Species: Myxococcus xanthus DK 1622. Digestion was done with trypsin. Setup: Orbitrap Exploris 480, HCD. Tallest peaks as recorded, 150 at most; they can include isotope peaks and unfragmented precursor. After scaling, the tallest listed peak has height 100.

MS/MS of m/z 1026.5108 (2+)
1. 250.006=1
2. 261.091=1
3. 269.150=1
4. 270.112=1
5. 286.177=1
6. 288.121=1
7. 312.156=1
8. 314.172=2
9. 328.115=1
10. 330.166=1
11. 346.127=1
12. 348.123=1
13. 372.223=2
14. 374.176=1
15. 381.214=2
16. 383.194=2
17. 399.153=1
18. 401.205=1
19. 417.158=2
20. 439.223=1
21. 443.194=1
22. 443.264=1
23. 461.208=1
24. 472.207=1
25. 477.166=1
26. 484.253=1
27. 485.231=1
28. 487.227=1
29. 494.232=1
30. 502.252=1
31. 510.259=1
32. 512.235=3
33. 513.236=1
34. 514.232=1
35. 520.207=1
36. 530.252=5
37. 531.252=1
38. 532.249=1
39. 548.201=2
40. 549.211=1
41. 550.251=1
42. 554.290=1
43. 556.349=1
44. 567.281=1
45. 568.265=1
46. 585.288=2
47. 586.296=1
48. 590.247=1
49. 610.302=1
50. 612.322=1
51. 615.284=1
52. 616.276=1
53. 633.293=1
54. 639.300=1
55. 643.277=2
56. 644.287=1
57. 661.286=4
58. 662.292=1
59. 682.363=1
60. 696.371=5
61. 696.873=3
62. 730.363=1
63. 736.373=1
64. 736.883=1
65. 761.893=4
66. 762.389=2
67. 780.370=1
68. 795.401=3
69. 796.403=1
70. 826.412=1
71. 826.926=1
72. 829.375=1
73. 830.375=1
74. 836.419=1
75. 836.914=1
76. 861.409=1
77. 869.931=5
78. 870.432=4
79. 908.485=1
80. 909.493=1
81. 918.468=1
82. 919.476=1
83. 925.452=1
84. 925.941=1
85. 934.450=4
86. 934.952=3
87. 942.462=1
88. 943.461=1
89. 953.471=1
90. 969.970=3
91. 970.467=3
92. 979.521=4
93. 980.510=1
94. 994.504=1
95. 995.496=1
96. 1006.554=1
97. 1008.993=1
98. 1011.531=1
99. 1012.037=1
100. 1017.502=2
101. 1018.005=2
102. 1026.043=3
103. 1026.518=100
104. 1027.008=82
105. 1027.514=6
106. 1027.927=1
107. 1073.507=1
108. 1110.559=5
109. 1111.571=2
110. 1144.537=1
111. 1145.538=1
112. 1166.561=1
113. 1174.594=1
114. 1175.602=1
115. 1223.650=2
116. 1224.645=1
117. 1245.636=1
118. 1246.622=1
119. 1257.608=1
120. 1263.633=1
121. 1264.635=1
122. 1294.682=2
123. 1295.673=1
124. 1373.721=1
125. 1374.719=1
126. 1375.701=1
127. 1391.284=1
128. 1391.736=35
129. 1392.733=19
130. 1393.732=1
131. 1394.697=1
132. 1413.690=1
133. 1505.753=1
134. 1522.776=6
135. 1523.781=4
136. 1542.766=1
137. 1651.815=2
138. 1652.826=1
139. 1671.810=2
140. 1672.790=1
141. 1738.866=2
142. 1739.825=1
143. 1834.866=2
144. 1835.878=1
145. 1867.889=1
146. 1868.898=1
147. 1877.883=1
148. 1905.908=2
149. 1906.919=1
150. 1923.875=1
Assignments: y3 +YAK (381.214), y4 +E (510.259), y5 +E (639.300), y6 +R (795.401), y7 +I (908.485), y8 +A (979.521), y9 +M (1110.559), y10 +L (1223.650), y10^2+ (612.322), y11 +A (1294.682), y12 +P (1391.736), y12^2+ (696.371), y13 +M (1522.776), y13^2+ (761.893), y14 +E (1651.815), y14^2+ (826.412), y15 +S (1738.866), y15^2+ (869.931), y16 +E (1867.889), y16^2+ (934.450), y17^2+ +A (969.970), b3 +IAE (314.172), b4 +S (401.205), b5 +E (530.252), b6 +M (661.286), b8 +PA (829.375), b9 +L (942.462), b10 +M (1073.507), b11 +A (1144.537), b12 +I (1257.608), b14 +RE (1542.766), b15 +E (1671.810), b15^2+ (836.419), b16 +Y (1834.866), b17 +A (1905.908), b17^2+ (953.471), y12-H2O (1373.721), y12-NH3 (1374.719), y13-NH3 (1505.753), y15-NH3^2+ (861.409), y16-H2O^2+ (925.452), y16-NH3^2+ (925.941), b4-H2O (383.194), b5-H2O (512.235), b6-H2O (643.277), a3 (286.177), a5 (502.252), a6 (633.293), p-H2O^2+ (1017.502), p^2+ (1026.518), EM internal (261.091), AES internal (288.121), ESE-H2O internal (328.115), ESE internal (346.127), SEM internal (348.123), ESEM internal (477.166), b5-H2O 13C (513.236), b5 13C (531.252), b6 13C (662.292), y12^2+ 13C (696.873), y13^2+ 13C (762.389), y6 13C (796.403), b8 13C (830.375), b15^2+ 13C (836.914), y15^2+ 13C (870.432), y7 13C (909.493), y16^2+ 13C (934.952), b9 13C (943.461), y17^2+ 13C (970.467), p-H2O^2+ 13C (1018.005), y9 13C (1111.571), b11 13C (1145.538), y10 13C (1224.645), y12 13C (1392.733), y12 13C2 (1393.732), y13 13C (1523.781), y14 13C (1652.826), b16 13C (1835.878), y16 13C (1868.898), b17 13C (1906.919)
Peptide call: IAESEMPALMAIREEYAK, confident, 99%
Calculated monoisotopic mass: 2051.0067 Da; Mass error: +0.1 ppm; Intensity explained: 68%; Bond coverage: 17 of 17; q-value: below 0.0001; Protein: Adenosylhomocysteinase (ahcY, Q1CY84); Observed mass: 2051.007 Da; Residues whose order the peaks leave open: none